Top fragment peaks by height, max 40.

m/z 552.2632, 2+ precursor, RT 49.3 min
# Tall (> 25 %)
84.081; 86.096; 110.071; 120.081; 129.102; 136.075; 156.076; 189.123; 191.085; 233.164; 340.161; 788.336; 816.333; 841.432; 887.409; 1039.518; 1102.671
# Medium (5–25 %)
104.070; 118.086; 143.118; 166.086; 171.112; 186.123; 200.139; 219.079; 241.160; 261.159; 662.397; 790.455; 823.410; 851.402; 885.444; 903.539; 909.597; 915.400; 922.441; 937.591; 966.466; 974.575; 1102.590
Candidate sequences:
  M[+15.9949]AYDRYVAV, 80%
  MSYDRYVAV, 15%
More than one sequence is compatible with the scan.
Measured neutral mass: 1102.512 Da
Assigned peaks, taking the likeliest candidate:
  118.086 y1
  136.075 imm(Y)
  171.112 y2-H2O
  189.123 y2
  191.085 a2
  219.079 b2
  788.336 a6
  816.333 b6
  851.402 b7-CH4SO
  885.444 y7
  887.409 a7
  915.400 b7
  922.441 b8-CH4SO

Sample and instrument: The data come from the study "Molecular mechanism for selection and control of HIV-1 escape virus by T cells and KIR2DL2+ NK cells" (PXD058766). Species in the dataset: Homo sapiens and Human immunodeficiency virus 1. Conditions of this sample: strain: CD4.221-C*12:02; material: B lymphoblastoid cells; treatment: HIV-1 NL4-3 infection; genotype: virus wild type; time: 3 days post infection; extract: HLA class I peptides (W6/32 immunoprecipitation); fraction: odd fraction pool. Digestion enzyme: none used. Analysis was carried out on Q Exactive HF.